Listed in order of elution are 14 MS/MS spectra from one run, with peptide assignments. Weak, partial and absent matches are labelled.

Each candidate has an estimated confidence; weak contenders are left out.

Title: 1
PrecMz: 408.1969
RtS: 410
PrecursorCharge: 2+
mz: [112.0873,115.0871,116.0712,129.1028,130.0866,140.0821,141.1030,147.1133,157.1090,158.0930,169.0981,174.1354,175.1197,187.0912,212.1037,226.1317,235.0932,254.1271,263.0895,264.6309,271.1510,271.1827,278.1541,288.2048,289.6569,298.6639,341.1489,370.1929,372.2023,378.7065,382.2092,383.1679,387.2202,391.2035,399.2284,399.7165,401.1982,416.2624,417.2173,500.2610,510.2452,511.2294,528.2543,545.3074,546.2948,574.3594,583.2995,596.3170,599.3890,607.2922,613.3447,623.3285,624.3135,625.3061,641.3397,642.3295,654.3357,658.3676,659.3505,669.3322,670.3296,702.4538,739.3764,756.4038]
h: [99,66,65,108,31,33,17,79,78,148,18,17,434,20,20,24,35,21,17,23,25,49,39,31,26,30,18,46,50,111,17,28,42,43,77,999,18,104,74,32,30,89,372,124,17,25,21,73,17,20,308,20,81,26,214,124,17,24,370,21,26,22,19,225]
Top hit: PANPNM[Oxidation]R
Confidence in the match: medium, 80%
Could also be: something else [very low, 20%]
Interpreted peaks: 112.0873 (imm(R-17)) | 141.1030 (a_2) | 157.1090 (y_1-18) | 158.0930 (y_1-17) | 169.0981 (b_2) | 175.1197 (y_1) | 654.3357 (y_6-64)

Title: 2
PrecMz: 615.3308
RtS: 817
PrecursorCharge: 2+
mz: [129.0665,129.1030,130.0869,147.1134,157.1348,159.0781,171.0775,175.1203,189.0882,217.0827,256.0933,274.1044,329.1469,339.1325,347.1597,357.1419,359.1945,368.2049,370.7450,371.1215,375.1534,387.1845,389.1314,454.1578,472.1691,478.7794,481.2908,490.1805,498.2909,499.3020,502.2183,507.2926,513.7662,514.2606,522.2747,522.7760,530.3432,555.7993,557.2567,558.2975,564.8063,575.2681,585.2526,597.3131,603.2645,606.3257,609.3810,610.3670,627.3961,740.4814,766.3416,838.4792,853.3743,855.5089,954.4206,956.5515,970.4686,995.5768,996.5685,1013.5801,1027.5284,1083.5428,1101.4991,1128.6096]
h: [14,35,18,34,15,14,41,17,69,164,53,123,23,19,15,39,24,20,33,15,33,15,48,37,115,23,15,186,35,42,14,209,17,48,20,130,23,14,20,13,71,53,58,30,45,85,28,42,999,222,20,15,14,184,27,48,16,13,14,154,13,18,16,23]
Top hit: TDGTDIPNRLK
Confidence in the match: high, 99%
Interpreted peaks: 129.1030 (y_1-18) | 130.0869 (y_1-17) | 147.1134 (y_1) | 159.0781 (int(GT)) | 189.0882 (a_2) | 217.0827 (b_2) | 256.0933 (b_3-18) | 274.1044 (b_3) | 347.1597 (a_4) | 357.1419 (b_4-18) | 368.2049 (int(PNR)) | 370.7450 (y_6^2) | 375.1534 (b_4) | 389.1314 (int(DGTD)) | 472.1691 (b_5-18) | 478.7794 (y_8^2) | 481.2908 (int(IPNR)) | 490.1805 (b_5) | 498.2909 (y_9-18^2) | 507.2926 (y_9^2) | 530.3432 (y_4) | 555.7993 (y_10-18^2) | 564.8063 (y_10^2) | 575.2681 (a_6) | 585.2526 (b_6-18) | 603.2645 (b_6) | 606.3257 (prec-18^2) | 610.3670 (y_5-17) | 627.3961 (y_5) | 740.4814 (y_6) | 838.4792 (y_7-17) | 855.5089 (y_7) | 956.5515 (y_8) | 970.4686 (b_9) | 995.5768 (y_9-18) | 1013.5801 (y_9) | 1083.5428 (b_10) | 1128.6096 (y_10)

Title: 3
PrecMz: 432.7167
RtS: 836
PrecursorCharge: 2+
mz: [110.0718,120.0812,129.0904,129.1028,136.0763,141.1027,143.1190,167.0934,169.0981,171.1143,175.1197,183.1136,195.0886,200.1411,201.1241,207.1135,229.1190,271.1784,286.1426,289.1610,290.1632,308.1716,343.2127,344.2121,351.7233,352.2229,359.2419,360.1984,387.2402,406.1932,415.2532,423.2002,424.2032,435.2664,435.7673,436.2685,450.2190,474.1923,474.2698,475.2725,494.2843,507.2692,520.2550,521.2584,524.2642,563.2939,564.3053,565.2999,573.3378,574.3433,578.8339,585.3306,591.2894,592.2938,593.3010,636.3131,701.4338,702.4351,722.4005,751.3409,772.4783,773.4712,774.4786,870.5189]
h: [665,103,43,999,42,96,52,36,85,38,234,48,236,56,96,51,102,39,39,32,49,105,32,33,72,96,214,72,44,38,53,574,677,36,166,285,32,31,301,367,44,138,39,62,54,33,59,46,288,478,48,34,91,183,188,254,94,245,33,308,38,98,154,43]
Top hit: LDEFANR
Confidence in the match: high, 99%
Interpreted peaks: 120.0812 (imm(F)) | 175.1197 (y_1) | 201.1241 (a_2) | 229.1190 (b_2) | 289.1610 (y_2) | 360.1984 (y_3) | 424.2032 (prec-17^2) | 507.2692 (y_4) | 636.3131 (y_5) | 751.3409 (y_6)
Probable second peptide in the scan: HGIDPAKVDAIR/3 at m/z 431.24, with 195.0886 (b_2) | 308.1716 (b_3) | 359.2419 (y_3) | 423.2002 (b_4) | 474.2698 (y_4) | 520.2550 (b_5) | 573.3378 (y_5) | 591.2894 (b_6) | 701.4338 (y_6)

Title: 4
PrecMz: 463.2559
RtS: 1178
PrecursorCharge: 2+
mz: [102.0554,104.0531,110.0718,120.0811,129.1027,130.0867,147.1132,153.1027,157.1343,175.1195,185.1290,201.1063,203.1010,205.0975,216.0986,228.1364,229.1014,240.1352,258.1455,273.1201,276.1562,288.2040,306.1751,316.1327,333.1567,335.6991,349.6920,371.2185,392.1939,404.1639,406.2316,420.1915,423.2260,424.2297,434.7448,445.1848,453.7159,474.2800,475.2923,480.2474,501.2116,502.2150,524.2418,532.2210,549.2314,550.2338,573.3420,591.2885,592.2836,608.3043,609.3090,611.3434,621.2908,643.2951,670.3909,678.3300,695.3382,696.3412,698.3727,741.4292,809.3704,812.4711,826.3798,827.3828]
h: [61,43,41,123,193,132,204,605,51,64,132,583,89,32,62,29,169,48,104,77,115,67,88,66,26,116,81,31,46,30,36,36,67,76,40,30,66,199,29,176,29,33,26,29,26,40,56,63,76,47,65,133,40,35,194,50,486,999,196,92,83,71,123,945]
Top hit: GGLSHWIR
Confidence in the match: fairly high, 90%
Interpreted peaks: 110.0718 (imm(H)) | 175.1195 (y_1) | 228.1364 (b_3) | 288.2040 (y_2) | 306.1751 (y_4^2) | 349.6920 (y_5^2) | 406.2316 (y_6^2) | 434.7448 (y_7^2) | 474.2800 (y_3) | 611.3434 (y_4) | 698.3727 (y_5)

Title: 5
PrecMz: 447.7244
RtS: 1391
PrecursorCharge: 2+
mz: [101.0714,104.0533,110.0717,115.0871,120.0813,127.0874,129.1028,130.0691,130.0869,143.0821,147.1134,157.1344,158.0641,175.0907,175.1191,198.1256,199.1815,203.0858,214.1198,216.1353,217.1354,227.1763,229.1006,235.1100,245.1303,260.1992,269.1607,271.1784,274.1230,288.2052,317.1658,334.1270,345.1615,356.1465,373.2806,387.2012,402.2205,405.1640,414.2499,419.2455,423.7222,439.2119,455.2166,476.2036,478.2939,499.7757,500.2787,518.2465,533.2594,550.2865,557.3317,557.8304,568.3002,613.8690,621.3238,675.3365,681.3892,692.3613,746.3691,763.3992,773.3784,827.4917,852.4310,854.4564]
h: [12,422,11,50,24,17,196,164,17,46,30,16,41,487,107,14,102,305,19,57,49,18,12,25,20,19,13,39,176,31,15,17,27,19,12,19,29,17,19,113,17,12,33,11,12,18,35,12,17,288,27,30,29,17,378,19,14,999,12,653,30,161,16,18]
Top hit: MAAAMMLR
Confidence in the match: high, 99%
Interpreted peaks: 104.0533 (imm(M)) | 115.0871 (int(AA-28)) | 143.0821 (int(AA)) | 175.0907 (a_2) | 175.1191 (y_1) | 203.0858 (b_2) | 214.1198 (int(AAA)) | 271.1784 (y_2-17) | 274.1230 (b_3) | 288.2052 (y_2) | 317.1658 (a_4) | 334.1270 (int(AMM)) | 345.1615 (b_4) | 402.2205 (y_3-17) | 405.1640 (int(AAMM)) | 419.2455 (y_3) | 439.2119 (prec-17^2) | 476.2036 (b_5) | 533.2594 (y_4-17) | 550.2865 (y_4) | 621.3238 (y_5) | 675.3365 (y_6-17) | 692.3613 (y_6) | 746.3691 (y_7-17) | 763.3992 (y_7)

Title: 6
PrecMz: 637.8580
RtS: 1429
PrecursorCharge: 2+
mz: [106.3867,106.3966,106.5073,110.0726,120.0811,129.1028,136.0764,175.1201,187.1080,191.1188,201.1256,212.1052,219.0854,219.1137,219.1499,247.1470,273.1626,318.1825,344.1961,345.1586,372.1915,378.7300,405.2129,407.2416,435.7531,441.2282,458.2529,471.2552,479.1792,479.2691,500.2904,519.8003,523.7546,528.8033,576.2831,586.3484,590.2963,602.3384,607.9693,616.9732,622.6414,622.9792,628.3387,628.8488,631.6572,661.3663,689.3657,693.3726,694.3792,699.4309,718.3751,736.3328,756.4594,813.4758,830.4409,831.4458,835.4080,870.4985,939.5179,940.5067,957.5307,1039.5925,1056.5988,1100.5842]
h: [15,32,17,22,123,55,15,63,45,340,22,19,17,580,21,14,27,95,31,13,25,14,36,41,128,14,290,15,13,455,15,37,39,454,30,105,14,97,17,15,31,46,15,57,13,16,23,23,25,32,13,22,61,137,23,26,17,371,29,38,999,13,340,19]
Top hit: AFVSGGGLKPWR
Confidence in the match: high, 99%
Interpreted peaks: 120.0811 (imm(F)) | 175.1201 (y_1) | 187.1080 (int(VS)) | 191.1188 (a_2) | 219.1137 (b_2) | 219.1499 (int(FV-28)) | 247.1470 (int(FV)) | 318.1825 (b_3) | 378.7300 (y_6^2) | 405.2129 (b_4) | 407.2416 (y_7^2) | 435.7531 (y_8^2) | 441.2282 (y_3-17) | 458.2529 (y_3) | 479.2691 (y_9^2) | 519.8003 (y_10-18^2) | 528.8033 (y_10^2) | 576.2831 (b_7) | 586.3484 (y_4) | 602.3384 (y_11^2) | 628.8488 (prec-18^2) | 661.3663 (a_8) | 689.3657 (b_8) | 699.4309 (y_5) | 756.4594 (y_6) | 813.4758 (y_7) | 870.4985 (y_8) | 939.5179 (y_9-18) | 940.5067 (y_9-17) | 957.5307 (y_9) | 1056.5988 (y_10) | 1100.5842 (b_11)

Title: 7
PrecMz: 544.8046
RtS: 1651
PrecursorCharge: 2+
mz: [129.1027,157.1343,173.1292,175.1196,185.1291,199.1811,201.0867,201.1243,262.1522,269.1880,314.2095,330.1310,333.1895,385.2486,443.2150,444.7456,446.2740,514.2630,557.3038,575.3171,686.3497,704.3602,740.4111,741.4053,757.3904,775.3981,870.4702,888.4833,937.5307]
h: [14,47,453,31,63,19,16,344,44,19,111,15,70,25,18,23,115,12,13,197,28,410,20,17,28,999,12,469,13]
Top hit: SLIAEELASR
Confidence in the match: high, 99%
Interpreted peaks: 157.1343 (int(IA-28)) | 173.1292 (a_2) | 175.1196 (y_1) | 185.1291 (int(IA)) | 201.0867 (int(AE)) | 201.1243 (b_2) | 262.1522 (y_2) | 314.2095 (b_3) | 330.1310 (int(AEE)) | 333.1895 (y_3) | 385.2486 (b_4) | 443.2150 (int(IAEE)) | 444.7456 (y_8^2) | 446.2740 (y_4) | 557.3038 (y_5-18) | 575.3171 (y_5) | 686.3497 (y_6-18) | 704.3602 (y_6) | 757.3904 (y_7-18) | 775.3981 (y_7) | 870.4702 (y_8-18) | 888.4833 (y_8)

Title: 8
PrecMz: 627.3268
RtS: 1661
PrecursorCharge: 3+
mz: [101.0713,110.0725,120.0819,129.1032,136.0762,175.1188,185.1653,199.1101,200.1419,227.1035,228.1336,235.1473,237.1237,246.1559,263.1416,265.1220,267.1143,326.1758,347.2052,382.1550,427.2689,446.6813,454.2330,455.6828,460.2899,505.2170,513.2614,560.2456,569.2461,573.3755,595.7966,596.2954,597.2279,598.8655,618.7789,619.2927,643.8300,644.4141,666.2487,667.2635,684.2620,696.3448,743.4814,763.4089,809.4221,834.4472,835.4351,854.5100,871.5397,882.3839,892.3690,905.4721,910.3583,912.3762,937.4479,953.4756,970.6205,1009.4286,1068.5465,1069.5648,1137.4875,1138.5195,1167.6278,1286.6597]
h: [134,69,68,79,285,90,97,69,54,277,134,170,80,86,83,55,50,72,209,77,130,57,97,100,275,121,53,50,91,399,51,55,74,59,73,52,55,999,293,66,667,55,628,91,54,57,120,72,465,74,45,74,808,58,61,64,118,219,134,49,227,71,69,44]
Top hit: HEGDTGSPEVQVALLTAR
Confidence in the match: high, 99%
Interpreted peaks: 101.0713 (imm(Q)) | 110.0725 (imm(H)) | 175.1188 (y_1) | 199.1101 (int(PE-28)) | 200.1419 (int(VQ-28)) | 227.1035 (int(PE)) | 228.1336 (int(VQ)) | 246.1559 (y_2) | 347.2052 (y_3) | 382.1550 (b_8-18^2) | 427.2689 (y_8-18^2) | 446.6813 (b_9-18^2) | 454.2330 (int(PEVQ)) | 455.6828 (b_9^2) | 460.2899 (y_4) | 505.2170 (b_10^2) | 560.2456 (b_11-18^2) | 569.2461 (b_11^2) | 573.3755 (y_5) | 597.2279 (b_6) | 618.7789 (b_12^2) | 644.4141 (y_6) | 666.2487 (b_7-18) | 684.2620 (b_7) | 743.4814 (y_7) | 854.5100 (y_8-17) | 871.5397 (y_8) | 910.3583 (b_9) | 1009.4286 (b_10) | 1137.4875 (b_11)

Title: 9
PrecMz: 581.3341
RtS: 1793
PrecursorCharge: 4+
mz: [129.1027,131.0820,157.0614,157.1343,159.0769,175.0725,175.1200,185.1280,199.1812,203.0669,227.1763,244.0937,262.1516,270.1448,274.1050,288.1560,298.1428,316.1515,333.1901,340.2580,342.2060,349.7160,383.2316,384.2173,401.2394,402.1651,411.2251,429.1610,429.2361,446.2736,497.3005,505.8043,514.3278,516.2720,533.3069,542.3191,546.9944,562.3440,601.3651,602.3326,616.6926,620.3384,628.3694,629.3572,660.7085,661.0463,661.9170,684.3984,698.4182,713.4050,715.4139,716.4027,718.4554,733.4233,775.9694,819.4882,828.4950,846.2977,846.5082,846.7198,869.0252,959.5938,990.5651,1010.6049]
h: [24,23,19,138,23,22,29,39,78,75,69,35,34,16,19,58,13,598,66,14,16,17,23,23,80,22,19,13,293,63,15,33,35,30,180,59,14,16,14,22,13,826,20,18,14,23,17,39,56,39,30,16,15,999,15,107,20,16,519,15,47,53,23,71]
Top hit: ALSADQVSDLAKLPSKPELLAR
Confidence in the match: fairly high, 90%
Interpreted peaks: 157.1343 (a_2) | 175.1200 (y_1) | 185.1280 (b_2) | 349.7160 (y_6^2) | 497.3005 (y_9-17^2) | 505.8043 (y_9^2) | 562.3440 (y_10^2) | 601.3651 (y_5) | 660.7085 (y_18^3) | 661.0463 (y_18^3 13C) | 661.9170 (y_12^2) | 684.3984 (y_19^3) | 698.4182 (y_6) | 713.4050 (y_20^3) | 718.4554 (y_13^2) | 775.9694 (y_14^2) | 819.4882 (y_15^2) | 869.0252 (y_16^2) | 990.5651 (y_18^2) | 1010.6049 (y_9)
Probable second peptide in the scan: SDIILSSLASR/2 at m/z 581.33, with 203.0669 (b_2) | 262.1516 (y_2) | 316.1515 (b_3) | 333.1901 (y_3) | 429.2361 (b_4) | 446.2736 (y_4) | 533.3069 (y_5) | 542.3191 (b_5) | 620.3384 (y_6) | 629.3572 (b_6) | 733.4233 (y_7) | 846.5082 (y_8) | 959.5938 (y_9)

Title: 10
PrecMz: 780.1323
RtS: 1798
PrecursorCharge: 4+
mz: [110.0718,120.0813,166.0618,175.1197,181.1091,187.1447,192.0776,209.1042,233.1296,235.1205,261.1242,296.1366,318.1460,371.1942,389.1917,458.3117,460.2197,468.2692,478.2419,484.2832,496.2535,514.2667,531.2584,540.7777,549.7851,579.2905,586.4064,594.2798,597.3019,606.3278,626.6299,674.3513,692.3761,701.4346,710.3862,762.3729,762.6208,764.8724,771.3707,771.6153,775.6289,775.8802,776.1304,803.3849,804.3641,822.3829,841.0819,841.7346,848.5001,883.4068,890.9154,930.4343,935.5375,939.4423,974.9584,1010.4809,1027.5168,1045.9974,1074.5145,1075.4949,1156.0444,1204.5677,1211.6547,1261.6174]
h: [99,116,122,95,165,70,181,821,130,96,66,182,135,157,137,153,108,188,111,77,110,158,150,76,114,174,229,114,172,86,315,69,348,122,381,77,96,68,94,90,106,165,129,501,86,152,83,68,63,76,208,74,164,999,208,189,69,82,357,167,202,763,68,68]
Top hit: AHSSLTLPYGAAAPHDSDDFESFDKGIIR
Confidence in the match: high, 99%
Interpreted peaks: 110.0718 (imm(H)) | 120.0813 (imm(F)) | 175.1197 (y_1) | 181.1091 (a_2) | 209.1042 (b_2) | 233.1296 (int(PY-28)) | 235.1205 (int(PH)) | 261.1242 (int(PY)) | 296.1366 (b_3) | 318.1460 (int(PYG)) | 458.3117 (y_4) | 460.2197 (int(PYGAA)) | 468.2692 (y_8^2) | 478.2419 (b_5-18) | 496.2535 (b_5) | 514.2667 (b_10^2) | 531.2584 (int(PYGAAA)) | 540.7777 (b_11-18^2) | 549.7851 (b_11^2) | 579.2905 (b_6-18) | 586.4064 (y_5) | 594.2798 (y_15^3) | 597.3019 (b_6) | 606.3278 (y_10^2) | 626.6299 (y_16^3) | 692.3761 (b_7-18) | 701.4346 (y_6) | 710.3862 (b_7) | 762.3729 (y_28^4) | 762.6208 (y_28^4 13C) | 764.8724 (y_13^2) | 775.6289 (prec-18^4) | 775.8802 (prec-17^4) | 776.1304 (prec-17^4 13C) | 803.3849 (y_22^3) | 822.3829 (y_14^2) | 841.0819 (y_23^3) | 848.5001 (y_7) | 890.9154 (y_15^2) | 930.4343 (y_16-18^2) | 935.5375 (y_8) | 939.4423 (y_16^2) | 974.9584 (y_17^2) | 1010.4809 (y_18^2) | 1027.5168 (b_10) | 1045.9974 (y_19^2) | 1074.5145 (y_20^2) | 1156.0444 (y_21^2) | 1204.5677 (y_22^2) | 1211.6547 (y_10)

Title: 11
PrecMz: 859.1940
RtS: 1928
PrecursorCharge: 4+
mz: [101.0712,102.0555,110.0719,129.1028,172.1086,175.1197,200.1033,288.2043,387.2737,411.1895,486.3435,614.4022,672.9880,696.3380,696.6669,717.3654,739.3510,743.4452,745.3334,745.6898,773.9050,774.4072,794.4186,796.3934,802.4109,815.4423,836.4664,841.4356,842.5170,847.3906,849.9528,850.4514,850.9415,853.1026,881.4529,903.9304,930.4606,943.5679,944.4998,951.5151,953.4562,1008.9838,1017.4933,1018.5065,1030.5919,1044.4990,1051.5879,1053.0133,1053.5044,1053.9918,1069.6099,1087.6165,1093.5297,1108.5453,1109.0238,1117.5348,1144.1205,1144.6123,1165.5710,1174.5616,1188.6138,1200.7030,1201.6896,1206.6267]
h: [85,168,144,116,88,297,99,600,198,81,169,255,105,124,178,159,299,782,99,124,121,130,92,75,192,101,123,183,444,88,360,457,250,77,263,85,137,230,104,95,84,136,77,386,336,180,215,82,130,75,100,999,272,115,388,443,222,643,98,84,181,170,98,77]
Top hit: QADLIVM[Oxidation]AHHTKEGEVEEAEIGSTVEQVVLR
Confidence in the match: fairly high, 90%
Interpreted peaks: 101.0712 (a_1) | 102.0555 (imm(E)) | 110.0719 (imm(H)) | 172.1086 (a_2) | 175.1197 (y_1) | 200.1033 (b_2) | 288.2043 (y_2) | 387.2737 (y_3) | 411.1895 (b_4-17) | 486.3435 (y_4) | 614.4022 (y_5) | 743.4452 (y_6) | 842.5170 (y_7) | 943.5679 (y_8) | 1008.9838 (b_18-17^2) | 1017.4933 (b_18^2) | 1030.5919 (y_9) | 1044.4990 (b_19-17^2) | 1053.0133 (b_19^2) | 1069.6099 (y_10-18) | 1087.6165 (y_10) | 1109.0238 (b_20-17^2) | 1117.5348 (b_20^2) | 1165.5710 (b_21-17^2) | 1200.7030 (y_11)

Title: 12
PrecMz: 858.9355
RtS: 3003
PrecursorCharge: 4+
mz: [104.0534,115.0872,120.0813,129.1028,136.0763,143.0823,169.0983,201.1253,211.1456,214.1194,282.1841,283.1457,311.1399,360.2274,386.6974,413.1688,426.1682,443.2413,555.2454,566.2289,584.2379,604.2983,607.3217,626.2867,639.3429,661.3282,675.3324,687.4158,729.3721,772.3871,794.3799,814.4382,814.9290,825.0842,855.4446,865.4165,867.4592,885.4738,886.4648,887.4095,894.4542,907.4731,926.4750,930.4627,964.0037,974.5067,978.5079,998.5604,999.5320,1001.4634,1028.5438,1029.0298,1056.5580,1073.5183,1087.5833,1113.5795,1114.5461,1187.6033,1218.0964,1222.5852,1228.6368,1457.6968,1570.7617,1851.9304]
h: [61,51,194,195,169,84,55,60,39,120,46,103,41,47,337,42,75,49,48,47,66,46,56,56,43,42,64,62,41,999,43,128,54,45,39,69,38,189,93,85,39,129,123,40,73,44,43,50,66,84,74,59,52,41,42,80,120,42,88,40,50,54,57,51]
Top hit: FYDSAPLAIEDVLNGRIDAAGMDILPAEDAAAK
Confidence in the match: fairly high, 90%
Interpreted peaks: 104.0534 (imm(M)) | 115.0872 (int(AA-28)) | 120.0813 (imm(F)) | 129.1028 (y_1-18) | 136.0763 (imm(Y)) | 143.0823 (int(AA)) | 169.0983 (int(AP)) | 201.1253 (y_2-17) | 211.1456 (int(PL)) | 214.1194 (int(AAA)) | 282.1841 (int(APL)) | 283.1457 (a_2) | 311.1399 (b_2) | 360.2274 (y_4) | 386.6974 (y_8^2) | 413.1688 (int(PAED)) | 426.1682 (b_3) | 443.2413 (y_9^2) | 555.2454 (int(PAEDAA)) | 566.2289 (b_5-18) | 584.2379 (b_5) | 604.2983 (y_6) | 639.3429 (int(PLAIED)) | 675.3324 (y_7) | 772.3871 (y_8) | 794.3799 (b_7) | 865.4165 (b_8) | 867.4592 (y_9-18) | 885.4738 (y_9) | 978.5079 (b_9) | 998.5604 (y_10) | 1056.5580 (y_21^2) | 1113.5795 (y_11) | 1218.0964 (b_23^2) | 1222.5852 (b_11)

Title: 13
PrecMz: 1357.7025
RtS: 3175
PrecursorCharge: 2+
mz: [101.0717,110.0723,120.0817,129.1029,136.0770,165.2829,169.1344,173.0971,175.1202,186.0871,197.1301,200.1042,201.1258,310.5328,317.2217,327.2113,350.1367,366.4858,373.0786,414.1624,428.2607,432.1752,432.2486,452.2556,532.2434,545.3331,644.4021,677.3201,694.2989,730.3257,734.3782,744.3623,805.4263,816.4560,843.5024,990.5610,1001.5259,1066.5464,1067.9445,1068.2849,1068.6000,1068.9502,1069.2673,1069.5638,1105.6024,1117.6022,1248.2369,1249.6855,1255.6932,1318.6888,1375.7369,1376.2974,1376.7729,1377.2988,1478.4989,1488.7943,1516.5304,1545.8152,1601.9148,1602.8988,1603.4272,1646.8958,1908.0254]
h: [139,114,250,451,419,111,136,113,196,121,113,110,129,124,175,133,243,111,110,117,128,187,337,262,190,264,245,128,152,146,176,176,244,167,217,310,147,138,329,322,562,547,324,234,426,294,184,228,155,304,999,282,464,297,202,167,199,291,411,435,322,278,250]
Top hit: ADYLSGSINFTGLGGGVDFAQVIDGLK
Confidence in the match: high, 99%
Interpreted peaks: 101.0717 (imm(Q)) | 120.0817 (imm(F)) | 129.1029 (y_1-18) | 136.0770 (imm(Y)) | 317.2217 (y_3) | 350.1367 (b_3) | 432.2486 (y_4) | 532.2434 (b_5-18) | 545.3331 (y_5) | 644.4021 (y_6) | 694.2989 (b_7) | 843.5024 (y_8) | 990.5610 (y_9) | 1105.6024 (y_10) | 1117.6022 (y_23-18^2) | 1318.6888 (y_13) | 1375.7369 (y_14) | 1488.7943 (y_15) | 1545.8152 (y_16) | 1646.8958 (y_17) | 1908.0254 (y_19)

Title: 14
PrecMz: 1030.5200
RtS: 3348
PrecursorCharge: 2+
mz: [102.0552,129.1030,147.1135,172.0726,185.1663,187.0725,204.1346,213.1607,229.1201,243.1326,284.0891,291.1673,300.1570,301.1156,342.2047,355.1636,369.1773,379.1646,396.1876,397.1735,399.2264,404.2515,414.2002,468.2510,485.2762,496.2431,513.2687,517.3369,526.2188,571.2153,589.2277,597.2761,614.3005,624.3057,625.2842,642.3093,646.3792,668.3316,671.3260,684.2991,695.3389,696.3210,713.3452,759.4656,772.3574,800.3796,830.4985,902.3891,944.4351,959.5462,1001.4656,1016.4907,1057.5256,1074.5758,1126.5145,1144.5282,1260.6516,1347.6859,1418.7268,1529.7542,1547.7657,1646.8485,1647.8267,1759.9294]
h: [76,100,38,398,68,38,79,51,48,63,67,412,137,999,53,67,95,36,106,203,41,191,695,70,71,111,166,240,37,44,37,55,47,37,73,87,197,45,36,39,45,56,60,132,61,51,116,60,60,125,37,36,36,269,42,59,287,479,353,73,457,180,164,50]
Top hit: NGELVEASWDEALELISGK
Confidence in the match: fairly high, 85%
Could also be: NGELVEASWDEAIELISGK [very low, 15%]
Interpreted peaks under the best match: 102.0552 (imm(E)) | 129.1030 (y_1-18) | 147.1135 (y_1) | 172.0726 (b_2) | 185.1663 (int(LV-28)) | 187.0725 (int(GE)) | 204.1346 (y_2) | 213.1607 (int(LV)) | 229.1201 (int(VE)) | 243.1326 (int(EL)) | 284.0891 (b_3-17) | 291.1673 (y_3) | 300.1570 (int(GEL)) | 301.1156 (b_3) | 342.2047 (int(ELV)) | 396.1876 (b_4-18) | 397.1735 (b_4-17) | 399.2264 (int(GELV)) | 404.2515 (y_4) | 414.2002 (b_4) | 485.2762 (a_5) | 496.2431 (b_5-17) | 513.2687 (b_5) | 517.3369 (y_5) | 624.3057 (b_6-18) | 625.2842 (b_6-17) | 642.3093 (b_6) | 646.3792 (y_6) | 695.3389 (b_7-18) | 696.3210 (b_7-17) | 713.3452 (b_7) | 759.4656 (y_7) | 800.3796 (b_8) | 830.4985 (y_8) | 959.5462 (y_9) | 1074.5758 (y_10) | 1260.6516 (y_11) | 1347.6859 (y_12) | 1418.7268 (y_13) | 1529.7542 (y_14-18) | 1547.7657 (y_14) | 1646.8485 (y_15) | 1759.9294 (y_16)

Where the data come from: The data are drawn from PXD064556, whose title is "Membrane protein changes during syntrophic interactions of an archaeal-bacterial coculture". Species listed for the study: Nitratidesulfovibrio vulgaris str. Hildenborough and Methanococcus maripaludis S2. Experimental condition: material: whole cells; medium: CCMA medium, anaerobic, 37 °C; time: stationary phase. Protease used: trypsin. The mass spectrometer used was Orbitrap Exploris 480, with HCD as the fragmentation method.